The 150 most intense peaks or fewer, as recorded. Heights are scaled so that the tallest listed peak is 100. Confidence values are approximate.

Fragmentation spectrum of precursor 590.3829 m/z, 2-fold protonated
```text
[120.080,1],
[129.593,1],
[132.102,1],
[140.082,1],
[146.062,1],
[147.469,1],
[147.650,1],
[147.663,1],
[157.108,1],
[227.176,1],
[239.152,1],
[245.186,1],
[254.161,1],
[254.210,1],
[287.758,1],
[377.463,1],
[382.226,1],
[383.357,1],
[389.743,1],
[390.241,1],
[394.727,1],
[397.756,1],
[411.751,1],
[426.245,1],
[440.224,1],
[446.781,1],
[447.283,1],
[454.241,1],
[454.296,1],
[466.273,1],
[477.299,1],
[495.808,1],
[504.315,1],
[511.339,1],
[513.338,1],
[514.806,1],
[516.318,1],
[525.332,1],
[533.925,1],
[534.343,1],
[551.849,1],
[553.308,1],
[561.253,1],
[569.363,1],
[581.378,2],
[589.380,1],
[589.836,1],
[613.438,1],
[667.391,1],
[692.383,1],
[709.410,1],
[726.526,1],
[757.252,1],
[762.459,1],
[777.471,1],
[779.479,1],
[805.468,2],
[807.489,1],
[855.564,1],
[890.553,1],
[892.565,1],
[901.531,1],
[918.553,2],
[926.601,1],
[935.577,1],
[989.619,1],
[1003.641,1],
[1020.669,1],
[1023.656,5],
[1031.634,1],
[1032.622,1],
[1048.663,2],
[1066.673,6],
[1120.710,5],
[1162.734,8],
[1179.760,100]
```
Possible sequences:
  RPAEVRLLIL: probable, 90%
Modifications: none
Explained intensity: 84%
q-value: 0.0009
Protein match: Nuclear pore membrane glycoprotein 210 (NUP210, Q8TEM1)
Protein positions: 231-240
Species: Homo sapiens
Precursor neutral mass: 1178.751 Da
Stretches of unproven order: none
Fragment assignments: {"132.10": "y1", "227.18": "y2-H2O", "245.19": "y2", "254.16": "b2", "411.75": "b7²⁺", "426.25": "a4", "454.24": "b4", "516.32": "b9-NH3²⁺", "553.31": "b5", "581.38": "precursor-H2O²⁺", "692.38": "b6-NH3", "709.41": "b6", "726.53": "y6", "805.47": "b7-NH3", "855.56": "y7", "918.55": "b8-NH3", "926.60": "y8", "935.58": "b8", "1020.67": "a9", "1023.66": "y9", "1031.63": "b9-NH3", "1048.66": "b9", "1179.76": "precursor"}

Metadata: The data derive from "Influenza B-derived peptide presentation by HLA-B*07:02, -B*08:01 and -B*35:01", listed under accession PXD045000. Organism(s): Homo sapiens. A protease was not used on the sample before the peptides were measured. Analysis was carried out on Q Exactive.